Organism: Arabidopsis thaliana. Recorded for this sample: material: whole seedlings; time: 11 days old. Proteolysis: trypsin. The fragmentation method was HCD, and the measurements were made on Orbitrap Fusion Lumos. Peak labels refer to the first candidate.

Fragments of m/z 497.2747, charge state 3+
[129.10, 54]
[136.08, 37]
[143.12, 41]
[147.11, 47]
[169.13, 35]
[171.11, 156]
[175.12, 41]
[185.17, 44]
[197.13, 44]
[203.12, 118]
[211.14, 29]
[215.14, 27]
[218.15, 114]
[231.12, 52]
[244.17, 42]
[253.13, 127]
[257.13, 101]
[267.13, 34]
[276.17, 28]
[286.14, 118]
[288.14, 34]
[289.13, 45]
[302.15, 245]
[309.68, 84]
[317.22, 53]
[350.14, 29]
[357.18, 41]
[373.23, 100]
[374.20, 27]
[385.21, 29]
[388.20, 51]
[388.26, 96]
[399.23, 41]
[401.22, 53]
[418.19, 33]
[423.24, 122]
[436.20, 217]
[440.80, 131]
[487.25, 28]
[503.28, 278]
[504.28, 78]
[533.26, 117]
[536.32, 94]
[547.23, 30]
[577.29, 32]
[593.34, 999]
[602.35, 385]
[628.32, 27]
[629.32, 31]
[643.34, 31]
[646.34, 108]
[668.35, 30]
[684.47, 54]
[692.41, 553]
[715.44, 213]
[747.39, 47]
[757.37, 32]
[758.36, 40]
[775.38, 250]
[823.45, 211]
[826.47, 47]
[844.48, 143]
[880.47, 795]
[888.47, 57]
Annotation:
y1	147.11
y2	218.15
y3	317.22
y4	388.26
y5	503.28
y6	602.35
y7	715.44
y8	844.48
b2	289.13
b3	436.20
b4	533.26
b4^2+	267.13
b5	646.34
b6	775.38
b6^2+	388.20
b7	888.47
y1-H2O	129.10
y8-H2O	826.47
b3-H2O	418.19
b5-NH3	629.32
b6-H2O	757.37
b6-NH3	758.36
a6	747.39
int VDA	286.14
int DAVA	357.18
int KFP	373.23
int VDAV	385.21
int IVDA	399.23
int FPLE	487.25
Suggested sequence: C(cam)KFPLEIVDAVAK 99%
Modified residues: carbamidomethylation on C1; Elemental formula: C68H112N16O19S; Backbone bonds with an ion: 11 of 12; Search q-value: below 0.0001; Protein: 12-oxophytodienoate reductase 1 (OPR1, Q8LAH7); Stretches of unproven order: C1-K2
Further peaks fit a co-eluting peptide: IGMVGLFTR (2+, m/z 497.28): b2 171.11, y1 175.12, y2 276.17, b3 302.15, b4 401.22, y3 423.24, y4 536.32, y5 593.34, y6 692.41, y7 823.45, y8 880.47